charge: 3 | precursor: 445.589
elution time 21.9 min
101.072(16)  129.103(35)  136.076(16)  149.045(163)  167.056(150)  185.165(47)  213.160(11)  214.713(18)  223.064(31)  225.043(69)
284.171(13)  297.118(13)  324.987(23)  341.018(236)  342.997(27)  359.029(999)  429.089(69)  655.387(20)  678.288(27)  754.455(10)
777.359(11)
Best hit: QGQPAVVSGVHKK (tentative)
Measured neutral mass: 1333.745 Da
Explained peaks:
ion	m/z
y1-H2O	129.103
y6	655.387
a1	101.072
b3-NH3	297.118
y7	754.455

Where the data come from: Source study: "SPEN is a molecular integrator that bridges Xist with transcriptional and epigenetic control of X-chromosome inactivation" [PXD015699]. Organism of origin: Mus musculus. Conditions of this sample: material: nuclear extract; extract: GFP-trap immunoprecipitate. Proteins were subjected to digestion with trypsin. Which instrument and fragmentation? Q Exactive HF-X and HCD.